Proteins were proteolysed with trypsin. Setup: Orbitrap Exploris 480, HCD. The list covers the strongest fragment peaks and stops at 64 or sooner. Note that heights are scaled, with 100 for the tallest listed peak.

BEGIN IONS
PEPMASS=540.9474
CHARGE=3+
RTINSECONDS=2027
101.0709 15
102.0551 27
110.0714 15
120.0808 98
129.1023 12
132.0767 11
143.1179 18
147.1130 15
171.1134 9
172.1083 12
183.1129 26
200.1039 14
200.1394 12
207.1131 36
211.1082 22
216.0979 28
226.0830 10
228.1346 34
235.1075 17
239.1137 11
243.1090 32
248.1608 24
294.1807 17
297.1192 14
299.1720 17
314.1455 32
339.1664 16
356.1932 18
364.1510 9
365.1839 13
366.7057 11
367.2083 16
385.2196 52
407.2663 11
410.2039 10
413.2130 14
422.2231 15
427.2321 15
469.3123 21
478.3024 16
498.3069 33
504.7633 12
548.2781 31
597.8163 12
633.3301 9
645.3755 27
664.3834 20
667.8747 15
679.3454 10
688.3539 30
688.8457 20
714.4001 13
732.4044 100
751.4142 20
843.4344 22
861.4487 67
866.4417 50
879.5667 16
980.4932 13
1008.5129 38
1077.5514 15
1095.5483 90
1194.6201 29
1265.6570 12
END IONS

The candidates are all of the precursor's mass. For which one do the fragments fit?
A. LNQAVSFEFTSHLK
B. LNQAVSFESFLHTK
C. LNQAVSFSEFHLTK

B, namely LNQAVSFESFLHTK.

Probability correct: 90%
Identified fragments: 101.0709 imm. Q; 102.0551 imm. E; 110.0714 imm. H; 120.0808 imm. F; 129.1023 y1-H2O; 143.1179 internal AV-CO; 147.1130 y1; 171.1134 internal AV; 172.1083 internal QA-CO; 200.1039 internal QA; 200.1394 a2; 207.1131 internal SF-CO; 211.1082 b2-NH3; 228.1346 b2; 235.1075 internal SF; 239.1137 internal HT; 243.1090 internal NQ; 248.1608 y2; 299.1720 internal QAV; 314.1455 internal NQA; 339.1664 b3-NH3; 356.1932 b3; 364.1510 internal SFE; 366.7057 y6++; 367.2083 y3-H2O; 385.2196 y3; 410.2039 b4-NH3; 413.2130 internal NQAV; 422.2231 y7-H2O++; 427.2321 b4; 498.3069 y4; 504.7633 y8++; 548.2781 y9++; 597.8163 y10++; 633.3301 y11++; 645.3755 y5; 688.3539 y12-H2O++; 688.8457 y12-NH3++; 714.4001 y6-H2O; 732.4044 y6; 843.4344 y7-H2O; 861.4487 y7; 1008.5129 y8; 1095.5483 y9; 1194.6201 y10; 1265.6570 y11